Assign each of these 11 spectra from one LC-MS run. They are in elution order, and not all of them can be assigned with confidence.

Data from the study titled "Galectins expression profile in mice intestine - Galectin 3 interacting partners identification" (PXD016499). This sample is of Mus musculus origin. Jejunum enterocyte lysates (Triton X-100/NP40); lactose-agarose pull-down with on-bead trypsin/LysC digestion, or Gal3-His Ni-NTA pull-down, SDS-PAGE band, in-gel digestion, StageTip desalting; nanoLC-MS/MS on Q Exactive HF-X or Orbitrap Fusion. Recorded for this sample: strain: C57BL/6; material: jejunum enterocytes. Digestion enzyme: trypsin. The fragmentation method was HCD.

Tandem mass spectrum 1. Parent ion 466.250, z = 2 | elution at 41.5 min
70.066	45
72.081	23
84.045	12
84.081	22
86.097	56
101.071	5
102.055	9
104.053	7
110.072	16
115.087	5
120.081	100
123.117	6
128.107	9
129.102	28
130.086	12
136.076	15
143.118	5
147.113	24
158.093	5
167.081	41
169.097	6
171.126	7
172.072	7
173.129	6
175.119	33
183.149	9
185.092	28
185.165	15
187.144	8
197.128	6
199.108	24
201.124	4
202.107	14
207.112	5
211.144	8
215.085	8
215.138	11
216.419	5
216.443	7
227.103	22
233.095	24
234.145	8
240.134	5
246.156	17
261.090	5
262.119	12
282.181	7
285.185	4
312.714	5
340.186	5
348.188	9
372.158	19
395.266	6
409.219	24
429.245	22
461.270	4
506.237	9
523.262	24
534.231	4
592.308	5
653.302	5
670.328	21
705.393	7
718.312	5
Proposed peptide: PEIMLNSK
Confidence: 0.90
Modifications: none; Calculated mass: 930.4845 Da; Matched intensity: 32%; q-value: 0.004
Peaks accounted for:
70.066	45	imm(P)
72.081	23	?
84.045	12	imm(E-18)
84.081	22	imm(K-17)
86.097	56	imm(L/I)
101.071	5	?
102.055	9	imm(E)
104.053	7	imm(M)
110.072	16	?
115.087	5	?
120.081	100	?
123.117	6	?
128.107	9	?
129.102	28	y1-18
130.086	12	y1-17
136.076	15	?
143.118	5	?
147.113	24	y1
158.093	5	?
167.081	41	?
169.097	6	?
171.126	7	?
172.072	7	?
173.129	6	?
175.119	33	?
183.149	9	?
185.092	28	?
185.165	15	?
187.144	8	?
197.128	6	?
199.108	24	a2
201.124	4	?
202.107	14	?
207.112	5	?
211.144	8	?
215.085	8	?
215.138	11	?
216.419	5	?
216.443	7	?
227.103	22	b2
233.095	24	?
234.145	8	y2
240.134	5	?
246.156	17	?
261.090	5	?
262.119	12	?
282.181	7	?
285.185	4	?
312.714	5	?
340.186	5	b3
348.188	9	y3
372.158	19	?
395.266	6	?
409.219	24	?
429.245	22	?
461.270	4	y4
506.237	9	?
523.262	24	?
534.231	4	?
592.308	5	y5
653.302	5	?
670.328	21	?
705.393	7	y6
718.312	5	?

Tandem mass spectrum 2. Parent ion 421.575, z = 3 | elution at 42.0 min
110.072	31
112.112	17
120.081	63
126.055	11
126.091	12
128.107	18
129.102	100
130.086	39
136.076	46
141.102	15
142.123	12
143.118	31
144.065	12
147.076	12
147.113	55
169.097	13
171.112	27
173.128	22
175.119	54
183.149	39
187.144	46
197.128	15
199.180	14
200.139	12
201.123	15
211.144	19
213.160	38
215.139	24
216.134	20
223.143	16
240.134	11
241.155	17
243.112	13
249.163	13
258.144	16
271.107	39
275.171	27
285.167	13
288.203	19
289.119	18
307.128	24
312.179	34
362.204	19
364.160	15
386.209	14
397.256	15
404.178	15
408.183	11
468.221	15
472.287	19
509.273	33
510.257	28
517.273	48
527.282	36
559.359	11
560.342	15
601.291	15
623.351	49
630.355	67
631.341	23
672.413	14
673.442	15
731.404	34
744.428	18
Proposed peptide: (ac)-KQLDLPEHLK
Confidence: 0.30
Also possible: other (prob. 0.70)
Peaks accounted for:
110.072	31	imm(H)
112.112	17	?
120.081	63	?
126.055	11	?
126.091	12	?
128.107	18	?
129.102	100	y1-18
130.086	39	y1-17
136.076	46	?
141.102	15	?
142.123	12	?
143.118	31	a1
144.065	12	?
147.076	12	?
147.113	55	y1
169.097	13	?
171.112	27	b1
173.128	22	?
175.119	54	?
183.149	39	?
187.144	46	?
197.128	15	?
199.180	14	?
200.139	12	?
201.123	15	?
211.144	19	?
213.160	38	?
215.139	24	?
216.134	20	?
223.143	16	?
240.134	11	?
241.155	17	?
243.112	13	?
249.163	13	?
258.144	16	?
271.107	39	?
275.171	27	?
285.167	13	?
288.203	19	?
289.119	18	?
307.128	24	?
312.179	34	y5(2+)
362.204	19	?
364.160	15	PEH internal
386.209	14	?
397.256	15	y3
404.178	15	?
408.183	11	?
468.221	15	?
472.287	19	?
509.273	33	b4-18
510.257	28	b4-17
517.273	48	?
527.282	36	b4
559.359	11	?
560.342	15	?
601.291	15	?
623.351	49	y5
630.355	67	?
631.341	23	?
672.413	14	?
673.442	15	?
731.404	34	?
744.428	18	?

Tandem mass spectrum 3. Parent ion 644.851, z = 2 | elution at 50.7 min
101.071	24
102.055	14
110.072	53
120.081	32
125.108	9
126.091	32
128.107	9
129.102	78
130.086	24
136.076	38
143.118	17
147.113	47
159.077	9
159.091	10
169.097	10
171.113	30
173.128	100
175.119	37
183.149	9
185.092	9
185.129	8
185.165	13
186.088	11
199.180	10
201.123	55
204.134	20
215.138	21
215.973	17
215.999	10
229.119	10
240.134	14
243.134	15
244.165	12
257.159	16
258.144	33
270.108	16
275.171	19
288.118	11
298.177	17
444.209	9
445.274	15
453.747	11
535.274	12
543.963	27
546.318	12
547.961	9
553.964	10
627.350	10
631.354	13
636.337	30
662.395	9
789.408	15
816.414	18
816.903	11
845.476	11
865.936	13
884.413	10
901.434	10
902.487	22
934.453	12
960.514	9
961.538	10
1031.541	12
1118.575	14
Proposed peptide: (ac)-KSADTLWGIQK
Confidence: 0.90
Modifications: acetylation on the N-terminus; Calculated mass: 1287.6823 Da; Matched intensity: 38%; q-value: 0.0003; Taxon: Mus musculus
Peaks accounted for:
101.071	24	imm(Q)
102.055	14	?
110.072	53	?
120.081	32	?
125.108	9	?
126.091	32	?
128.107	9	?
129.102	78	y1-18
130.086	24	y1-17
136.076	38	?
143.118	17	a1
147.113	47	y1
159.077	9	?
159.091	10	imm(W)
169.097	10	?
171.113	30	b1
173.128	100	?
175.119	37	?
183.149	9	?
185.092	9	?
185.129	8	?
185.165	13	?
186.088	11	?
199.180	10	?
201.123	55	?
204.134	20	?
215.138	21	?
215.973	17	?
215.999	10	?
229.119	10	?
240.134	14	b2-18
243.134	15	?
244.165	12	?
257.159	16	y2-18
258.144	33	b2
270.108	16	ADT-18 internal
275.171	19	y2
288.118	11	ADT internal
298.177	17	?
444.209	9	b4
445.274	15	y4
453.747	11	?
535.274	12	?
543.963	27	?
546.318	12	?
547.961	9	?
553.964	10	?
627.350	10	?
631.354	13	y5
636.337	30	prec-17(2+)
662.395	9	?
789.408	15	?
816.414	18	?
816.903	11	?
845.476	11	y7
865.936	13	?
884.413	10	b8-17
901.434	10	b8
902.487	22	?
934.453	12	?
960.514	9	y8
961.538	10	?
1031.541	12	y9
1118.575	14	y10

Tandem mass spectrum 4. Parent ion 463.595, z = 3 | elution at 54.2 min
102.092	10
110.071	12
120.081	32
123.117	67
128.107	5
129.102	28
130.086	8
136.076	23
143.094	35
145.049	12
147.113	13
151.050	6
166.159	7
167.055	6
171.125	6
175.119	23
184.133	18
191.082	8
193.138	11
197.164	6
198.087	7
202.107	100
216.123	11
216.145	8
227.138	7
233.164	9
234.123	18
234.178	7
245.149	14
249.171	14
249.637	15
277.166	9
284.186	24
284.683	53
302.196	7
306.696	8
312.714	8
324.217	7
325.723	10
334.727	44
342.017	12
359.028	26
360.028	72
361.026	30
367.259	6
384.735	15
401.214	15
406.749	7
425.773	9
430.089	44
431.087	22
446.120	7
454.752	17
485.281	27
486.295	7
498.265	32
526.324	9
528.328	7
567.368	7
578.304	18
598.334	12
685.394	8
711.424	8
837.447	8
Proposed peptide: (+26)-IHFKPELPPER
Confidence: 0.30
Also possible: other (prob. 0.70)
Peaks accounted for:
102.092	10	?
110.071	12	imm(H)
120.081	32	imm(F)
123.117	67	?
128.107	5	?
129.102	28	?
130.086	8	?
136.076	23	?
143.094	35	?
145.049	12	?
147.113	13	?
151.050	6	?
166.159	7	?
167.055	6	?
171.125	6	?
175.119	23	y1
184.133	18	?
191.082	8	?
193.138	11	?
197.164	6	?
198.087	7	?
202.107	100	?
216.123	11	?
216.145	8	?
227.138	7	?
233.164	9	?
234.123	18	?
234.178	7	?
245.149	14	?
249.171	14	a2
249.637	15	y4(2+)
277.166	9	b2
284.186	24	?
284.683	53	?
302.196	7	?
306.696	8	?
312.714	8	?
324.217	7	?
325.723	10	?
334.727	44	?
342.017	12	?
359.028	26	?
360.028	72	?
361.026	30	?
367.259	6	?
384.735	15	?
401.214	15	y3
406.749	7	?
425.773	9	?
430.089	44	?
431.087	22	?
446.120	7	?
454.752	17	?
485.281	27	?
486.295	7	?
498.265	32	y4
526.324	9	?
528.328	7	?
567.368	7	?
578.304	18	?
598.334	12	?
685.394	8	?
711.424	8	?
837.447	8	y7

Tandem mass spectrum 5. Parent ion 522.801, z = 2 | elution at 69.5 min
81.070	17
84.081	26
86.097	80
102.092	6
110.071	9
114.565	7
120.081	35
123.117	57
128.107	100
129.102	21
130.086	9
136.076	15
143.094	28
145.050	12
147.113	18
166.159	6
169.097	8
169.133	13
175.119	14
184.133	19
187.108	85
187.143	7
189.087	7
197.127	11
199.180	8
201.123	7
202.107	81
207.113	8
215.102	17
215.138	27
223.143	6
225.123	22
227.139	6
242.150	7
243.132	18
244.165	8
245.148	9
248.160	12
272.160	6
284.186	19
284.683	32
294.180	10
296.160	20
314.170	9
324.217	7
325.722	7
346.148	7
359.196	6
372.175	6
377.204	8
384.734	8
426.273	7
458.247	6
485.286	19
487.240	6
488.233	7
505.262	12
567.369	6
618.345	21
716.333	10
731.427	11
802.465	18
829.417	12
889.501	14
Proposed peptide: (ac)-LSALLQETK
Confidence: 0.85
Also possible: other (prob. 0.15)
Modifications: acetylation on the N-terminus; Calculated mass: 1043.5863 Da; Matched intensity: 42%; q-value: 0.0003; Taxon: Mus musculus
Peaks accounted for:
81.070	17	?
84.081	26	imm(K-17)
86.097	80	imm(L/I)
102.092	6	?
110.071	9	?
114.565	7	?
120.081	35	?
123.117	57	?
128.107	100	a1
129.102	21	y1-18
130.086	9	y1-17
136.076	15	?
143.094	28	?
145.050	12	?
147.113	18	y1
166.159	6	?
169.097	8	?
169.133	13	?
175.119	14	?
184.133	19	?
187.108	85	?
187.143	7	?
189.087	7	?
197.127	11	?
199.180	8	?
201.123	7	?
202.107	81	?
207.113	8	?
215.102	17	?
215.138	27	a2
223.143	6	?
225.123	22	b2-18
227.139	6	?
242.150	7	?
243.132	18	b2
244.165	8	?
245.148	9	?
248.160	12	y2
272.160	6	SAL internal
284.186	19	?
284.683	32	?
294.180	10	?
296.160	20	b3-18
314.170	9	b3
324.217	7	?
325.722	7	?
346.148	7	?
359.196	6	y3-18
372.175	6	?
377.204	8	y3
384.734	8	?
426.273	7	ALLQ internal
458.247	6	?
485.286	19	?
487.240	6	?
488.233	7	y4-17
505.262	12	y4
567.369	6	?
618.345	21	y5
716.333	10	?
731.427	11	y6
802.465	18	y7
829.417	12	?
889.501	14	y8

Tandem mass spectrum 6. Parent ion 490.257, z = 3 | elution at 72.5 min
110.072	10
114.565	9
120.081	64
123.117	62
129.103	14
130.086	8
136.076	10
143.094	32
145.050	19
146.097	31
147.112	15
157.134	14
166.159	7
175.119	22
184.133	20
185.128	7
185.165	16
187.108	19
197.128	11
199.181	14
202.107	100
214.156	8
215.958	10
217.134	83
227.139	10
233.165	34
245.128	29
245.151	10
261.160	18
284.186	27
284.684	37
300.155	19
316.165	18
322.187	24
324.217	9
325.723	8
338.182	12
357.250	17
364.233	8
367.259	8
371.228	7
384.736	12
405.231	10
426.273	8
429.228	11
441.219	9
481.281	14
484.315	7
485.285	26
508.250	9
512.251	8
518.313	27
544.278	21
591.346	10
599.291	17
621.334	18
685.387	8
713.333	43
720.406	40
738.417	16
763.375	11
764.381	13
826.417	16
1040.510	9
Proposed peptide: (+26)-AFALDVINSAHER
Confidence: 0.85
Also possible: other (prob. 0.15)
Modifications: an acetaldehyde adduct on the N-terminus; Calculated mass: 1467.7470 Da; Matched intensity: 31%; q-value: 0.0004; Taxon: Mus musculus
Peaks accounted for:
110.072	10	imm(H)
114.565	9	?
120.081	64	imm(F)
123.117	62	?
129.103	14	?
130.086	8	?
136.076	10	?
143.094	32	?
145.050	19	?
146.097	31	?
147.112	15	?
157.134	14	?
166.159	7	?
175.119	22	y1
184.133	20	?
185.128	7	?
185.165	16	?
187.108	19	?
197.128	11	?
199.181	14	?
202.107	100	?
214.156	8	?
215.958	10	?
217.134	83	a2
227.139	10	?
233.165	34	?
245.128	29	b2
245.151	10	?
261.160	18	?
284.186	27	?
284.684	37	?
300.155	19	ALD internal
316.165	18	b3
322.187	24	?
324.217	9	?
325.723	8	?
338.182	12	?
357.250	17	?
364.233	8	?
367.259	8	?
371.228	7	?
384.736	12	?
405.231	10	?
426.273	8	?
429.228	11	?
441.219	9	y3
481.281	14	?
484.315	7	?
485.285	26	?
508.250	9	?
512.251	8	y4
518.313	27	?
544.278	21	b5
591.346	10	?
599.291	17	y5
621.334	18	?
685.387	8	?
713.333	43	y6
720.406	40	?
738.417	16	b7-18
763.375	11	?
764.381	13	?
826.417	16	y7
1040.510	9	y9

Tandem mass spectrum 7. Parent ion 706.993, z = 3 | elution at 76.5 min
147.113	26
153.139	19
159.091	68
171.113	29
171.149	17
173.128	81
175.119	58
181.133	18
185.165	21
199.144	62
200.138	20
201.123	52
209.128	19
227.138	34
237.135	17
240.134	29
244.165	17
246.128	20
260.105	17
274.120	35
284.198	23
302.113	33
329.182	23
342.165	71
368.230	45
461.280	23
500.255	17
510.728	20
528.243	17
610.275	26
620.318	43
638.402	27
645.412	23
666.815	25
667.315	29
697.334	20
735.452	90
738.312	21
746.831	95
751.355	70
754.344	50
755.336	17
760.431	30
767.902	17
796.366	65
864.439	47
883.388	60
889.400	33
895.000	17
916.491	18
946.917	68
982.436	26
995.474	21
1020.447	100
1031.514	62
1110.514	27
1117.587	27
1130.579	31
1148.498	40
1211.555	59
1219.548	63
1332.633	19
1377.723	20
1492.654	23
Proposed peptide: (ac)-LADWVC(cam)LAQHESNYNTR
Confidence: 0.70
Also possible: other (prob. 0.30)
Peaks accounted for:
147.113	26	?
153.139	19	?
159.091	68	imm(W)
171.113	29	?
171.149	17	?
173.128	81	?
175.119	58	y1
181.133	18	?
185.165	21	?
199.144	62	a2
200.138	20	?
201.123	52	?
209.128	19	b2-18
227.138	34	b2
237.135	17	?
240.134	29	?
244.165	17	?
246.128	20	C(cam)L-28 internal
260.105	17	VC(cam) internal
274.120	35	C(cam)L internal
284.198	23	?
302.113	33	DW internal
329.182	23	?
342.165	71	b3
368.230	45	?
461.280	23	?
500.255	17	?
510.728	20	y8(2+)
528.243	17	b4
610.275	26	y10(2+)
620.318	43	?
638.402	27	?
645.412	23	?
666.815	25	y11(2+)
667.315	29	y5
697.334	20	?
735.452	90	?
738.312	21	y12-17(2+)
746.831	95	y12(2+)
751.355	70	?
754.344	50	y6
755.336	17	?
760.431	30	?
767.902	17	?
796.366	65	y13(2+)
864.439	47	?
883.388	60	y7
889.400	33	y14(2+)
895.000	17	?
916.491	18	?
946.917	68	y15(2+)
982.436	26	y16(2+)
995.474	21	?
1020.447	100	y8
1031.514	62	?
1110.514	27	?
1117.587	27	?
1130.579	31	?
1148.498	40	y9
1211.555	59	?
1219.548	63	y10
1332.633	19	y11
1377.723	20	?
1492.654	23	y12

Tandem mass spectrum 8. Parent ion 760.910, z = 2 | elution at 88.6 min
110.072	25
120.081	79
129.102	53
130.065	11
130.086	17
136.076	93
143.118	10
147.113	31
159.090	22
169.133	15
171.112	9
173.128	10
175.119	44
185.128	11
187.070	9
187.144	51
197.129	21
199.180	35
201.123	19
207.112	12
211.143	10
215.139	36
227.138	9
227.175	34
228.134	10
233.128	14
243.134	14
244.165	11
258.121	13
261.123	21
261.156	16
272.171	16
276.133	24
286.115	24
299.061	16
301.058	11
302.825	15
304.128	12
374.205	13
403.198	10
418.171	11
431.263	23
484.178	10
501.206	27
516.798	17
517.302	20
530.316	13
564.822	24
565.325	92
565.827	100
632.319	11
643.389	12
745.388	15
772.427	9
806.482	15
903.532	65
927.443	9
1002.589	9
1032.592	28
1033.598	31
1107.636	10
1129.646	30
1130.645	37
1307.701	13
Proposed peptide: (ac)-NFNTVPYIVGINK
Confidence: 0.90
Modifications: acetylation on the N-terminus; Calculated mass: 1519.8035 Da; Matched intensity: 33%; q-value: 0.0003
Peaks accounted for:
110.072	25	?
120.081	79	imm(F)
129.102	53	y1-18
130.065	11	?
130.086	17	y1-17
136.076	93	imm(Y)
143.118	10	?
147.113	31	y1
159.090	22	?
169.133	15	?
171.112	9	?
173.128	10	?
175.119	44	?
185.128	11	?
187.070	9	?
187.144	51	?
197.129	21	?
199.180	35	?
201.123	19	?
207.112	12	?
211.143	10	?
215.139	36	?
227.138	9	?
227.175	34	?
228.134	10	?
233.128	14	?
243.134	14	?
244.165	11	?
258.121	13	?
261.123	21	?
261.156	16	y2
272.171	16	?
276.133	24	a2
286.115	24	b2-18
299.061	16	?
301.058	11	?
302.825	15	?
304.128	12	b2
374.205	13	PYI internal
403.198	10	?
418.171	11	b3
431.263	23	y4
484.178	10	?
501.206	27	b4-18
516.798	17	?
517.302	20	?
530.316	13	?
564.822	24	?
565.325	92	?
565.827	100	?
632.319	11	?
643.389	12	?
745.388	15	?
772.427	9	?
806.482	15	y7
903.532	65	y8
927.443	9	?
1002.589	9	y9
1032.592	28	?
1033.598	31	?
1107.636	10	?
1129.646	30	?
1130.645	37	?
1307.701	13	?

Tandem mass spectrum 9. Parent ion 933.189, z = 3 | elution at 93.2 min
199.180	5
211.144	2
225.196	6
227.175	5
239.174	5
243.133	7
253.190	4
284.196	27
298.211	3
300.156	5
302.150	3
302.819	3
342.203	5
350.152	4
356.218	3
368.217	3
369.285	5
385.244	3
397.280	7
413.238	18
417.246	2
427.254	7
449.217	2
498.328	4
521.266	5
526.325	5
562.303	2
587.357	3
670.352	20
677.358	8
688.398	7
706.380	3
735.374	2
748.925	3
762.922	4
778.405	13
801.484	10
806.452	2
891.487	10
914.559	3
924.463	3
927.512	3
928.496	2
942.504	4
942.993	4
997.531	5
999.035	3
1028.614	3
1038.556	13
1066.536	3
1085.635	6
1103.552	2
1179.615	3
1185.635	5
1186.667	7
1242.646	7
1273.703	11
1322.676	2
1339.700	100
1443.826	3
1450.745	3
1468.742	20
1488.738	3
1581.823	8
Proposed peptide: (+26)-ILESDRKEPLFGISTGNIITGLAAGAK
Confidence: 0.30
Also possible: other (prob. 0.70)
Peaks accounted for:
199.180	5	?
211.144	2	?
225.196	6	a2
227.175	5	?
239.174	5	?
243.133	7	?
253.190	4	b2
284.196	27	?
298.211	3	?
300.156	5	?
302.150	3	?
302.819	3	?
342.203	5	?
350.152	4	?
356.218	3	?
368.217	3	?
369.285	5	?
385.244	3	?
397.280	7	?
413.238	18	?
417.246	2	y5
427.254	7	?
449.217	2	?
498.328	4	?
521.266	5	?
526.325	5	?
562.303	2	?
587.357	3	y7
670.352	20	?
677.358	8	?
688.398	7	y8
706.380	3	b12(2+)
735.374	2	?
748.925	3	?
762.922	4	b13(2+)
778.405	13	?
801.484	10	y9
806.452	2	b14(2+)
891.487	10	?
914.559	3	y10
924.463	3	?
927.512	3	prec-17(3+)
928.496	2	?
942.504	4	b17(2+)
942.993	4	?
997.531	5	b8
999.035	3	b18(2+)
1028.614	3	y11
1038.556	13	?
1066.536	3	?
1085.635	6	y12
1103.552	2	?
1179.615	3	?
1185.635	5	?
1186.667	7	y13
1242.646	7	?
1273.703	11	y14
1322.676	2	?
1339.700	100	?
1443.826	3	y16
1450.745	3	?
1468.742	20	?
1488.738	3	?
1581.823	8	?

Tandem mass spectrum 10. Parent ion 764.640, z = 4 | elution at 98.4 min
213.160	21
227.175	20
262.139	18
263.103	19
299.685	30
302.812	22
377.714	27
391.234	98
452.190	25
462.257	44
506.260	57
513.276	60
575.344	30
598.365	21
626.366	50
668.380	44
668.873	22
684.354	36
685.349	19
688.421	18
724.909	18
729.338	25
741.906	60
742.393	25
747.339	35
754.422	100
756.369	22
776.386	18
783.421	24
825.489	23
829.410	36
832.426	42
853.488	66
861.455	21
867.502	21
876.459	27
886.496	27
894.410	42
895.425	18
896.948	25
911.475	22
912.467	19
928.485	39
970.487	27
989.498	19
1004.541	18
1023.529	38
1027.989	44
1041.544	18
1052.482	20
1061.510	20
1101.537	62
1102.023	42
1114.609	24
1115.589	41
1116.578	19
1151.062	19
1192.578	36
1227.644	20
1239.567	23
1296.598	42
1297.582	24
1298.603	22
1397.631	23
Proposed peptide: IRENIQVFDFELTEKDMEELLSLDK with an M+1 precursor
Confidence: 0.99
Modifications: none; Calculated mass: 3053.5267 Da; Matched intensity: 40%; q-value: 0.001
Peaks accounted for:
213.160	21	?
227.175	20	?
262.139	18	y2
263.103	19	?
299.685	30	?
302.812	22	?
377.714	27	b6(2+)
391.234	98	?
452.190	25	?
462.257	44	y4
506.260	57	?
513.276	60	b4
575.344	30	y5
598.365	21	a5
626.366	50	b5
668.380	44	?
668.873	22	?
684.354	36	?
685.349	19	?
688.421	18	y6
724.909	18	?
729.338	25	?
741.906	60	?
742.393	25	?
747.339	35	?
754.422	100	b6
756.369	22	?
776.386	18	?
783.421	24	?
825.489	23	a7
829.410	36	?
832.426	42	y14(2+)
853.488	66	b7
861.455	21	?
867.502	21	?
876.459	27	?
886.496	27	?
894.410	42	?
895.425	18	?
896.948	25	y15(2+)
911.475	22	?
912.467	19	?
928.485	39	y8-18
970.487	27	y16(2+)
989.498	19	b16(2+)
1004.541	18	?
1023.529	38	?
1027.989	44	y17(2+)
1041.544	18	?
1052.482	20	?
1061.510	20	?
1101.537	62	y18(2+)
1102.023	42	?
1114.609	24	?
1115.589	41	b9
1116.578	19	?
1151.062	19	y19(2+)
1192.578	36	y10
1227.644	20	?
1239.567	23	?
1296.598	42	?
1297.582	24	?
1298.603	22	?
1397.631	23	?

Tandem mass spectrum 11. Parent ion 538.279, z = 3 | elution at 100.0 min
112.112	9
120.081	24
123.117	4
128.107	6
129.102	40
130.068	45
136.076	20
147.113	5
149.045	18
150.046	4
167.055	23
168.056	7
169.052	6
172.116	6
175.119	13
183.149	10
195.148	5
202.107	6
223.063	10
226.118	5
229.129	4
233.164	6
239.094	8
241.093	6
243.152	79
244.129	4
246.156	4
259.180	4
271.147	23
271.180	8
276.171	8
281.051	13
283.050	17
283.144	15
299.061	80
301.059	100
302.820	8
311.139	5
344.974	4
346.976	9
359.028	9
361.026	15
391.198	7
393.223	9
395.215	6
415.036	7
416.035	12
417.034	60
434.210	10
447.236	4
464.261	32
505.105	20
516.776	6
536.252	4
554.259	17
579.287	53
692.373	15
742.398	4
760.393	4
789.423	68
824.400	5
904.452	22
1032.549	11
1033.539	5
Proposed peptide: (+26)-LMYFKDPLDAFAR
Confidence: 0.85
Also possible: other (prob. 0.15)
Modifications: an acetaldehyde adduct on the N-terminus; Calculated mass: 1611.8119 Da; Matched intensity: 41%; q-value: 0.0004; Taxon: Mus musculus
Peaks accounted for:
112.112	9	a1
120.081	24	imm(F)
123.117	4	?
128.107	6	?
129.102	40	?
130.068	45	?
136.076	20	imm(Y)
147.113	5	?
149.045	18	?
150.046	4	?
167.055	23	?
168.056	7	?
169.052	6	?
172.116	6	?
175.119	13	y1
183.149	10	?
195.148	5	?
202.107	6	?
223.063	10	?
226.118	5	?
229.129	4	y2-17
233.164	6	?
239.094	8	?
241.093	6	?
243.152	79	a2
244.129	4	?
246.156	4	y2
259.180	4	?
271.147	23	b2
271.180	8	?
276.171	8	?
281.051	13	?
283.050	17	?
283.144	15	?
299.061	80	?
301.059	100	?
302.820	8	?
311.139	5	?
344.974	4	?
346.976	9	?
359.028	9	?
361.026	15	?
391.198	7	FKD internal
393.223	9	y3
395.215	6	y7(2+)
415.036	7	?
416.035	12	?
417.034	60	?
434.210	10	b3
447.236	4	y4-17
464.261	32	y4
505.105	20	?
516.776	6	y9(2+)
536.252	4	?
554.259	17	YFKD internal
579.287	53	y5
692.373	15	y6
742.398	4	?
760.393	4	?
789.423	68	y7
824.400	5	b6
904.452	22	y8
1032.549	11	y9
1033.539	5	?